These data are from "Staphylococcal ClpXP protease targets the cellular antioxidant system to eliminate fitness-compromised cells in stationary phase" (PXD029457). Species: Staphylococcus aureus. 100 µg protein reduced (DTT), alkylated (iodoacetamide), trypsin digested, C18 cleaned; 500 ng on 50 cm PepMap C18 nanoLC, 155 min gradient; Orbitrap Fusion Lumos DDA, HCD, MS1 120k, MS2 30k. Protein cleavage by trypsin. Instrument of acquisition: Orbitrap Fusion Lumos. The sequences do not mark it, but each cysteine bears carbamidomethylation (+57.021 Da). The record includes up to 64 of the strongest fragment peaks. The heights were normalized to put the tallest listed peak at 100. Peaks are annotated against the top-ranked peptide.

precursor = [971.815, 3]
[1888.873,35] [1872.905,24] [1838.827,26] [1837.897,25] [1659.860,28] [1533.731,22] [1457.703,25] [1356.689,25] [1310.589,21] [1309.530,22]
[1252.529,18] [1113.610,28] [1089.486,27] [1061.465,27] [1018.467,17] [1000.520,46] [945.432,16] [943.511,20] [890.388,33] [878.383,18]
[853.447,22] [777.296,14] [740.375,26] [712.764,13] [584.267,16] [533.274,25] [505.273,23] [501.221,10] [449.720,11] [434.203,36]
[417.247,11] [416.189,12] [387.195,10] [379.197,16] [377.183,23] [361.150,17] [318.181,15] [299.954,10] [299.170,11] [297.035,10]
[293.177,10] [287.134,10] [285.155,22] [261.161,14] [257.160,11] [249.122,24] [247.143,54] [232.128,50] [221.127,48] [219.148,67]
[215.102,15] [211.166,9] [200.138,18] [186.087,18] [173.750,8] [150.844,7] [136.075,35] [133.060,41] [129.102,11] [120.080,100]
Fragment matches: Imm-F = 120.080, y1 = 133.060, y2-NH3 = 215.102, a2 = 221.127, y2 = 232.128, b2 = 249.122, internal-QGV = 285.155, internal-QGI = 299.170, internal-GIF = 318.181, b3 = 377.183, y3 = 379.197, b4-H2O = 416.189, internal-GIFV = 417.247, b4 = 434.203, a5 = 505.273, b5 = 533.274, internal-PETAQG = 584.267, b8 = 878.383, b12 = 1309.530
Sequences that fit:
* TFQGVTEDSTNEIFLRPETAQGIFVN (good)
Modifications: none; Elemental formula: C129H197N33O44; Theoretical neutral mass: 2912.4192 Da; Share of listed intensity explained: 37%; Bonds covered: 9 of 25; Protein match: Glycine--tRNA ligase (glyQS, P67034); Location: 157-182; Species: Staphylococcus aureus; Measured neutral mass: 2912.423 Da; Specificity: one end was not made by the enzyme; Order not fixed by the main ion series: T1-F2, T6-D8, S9-E12, I13-I23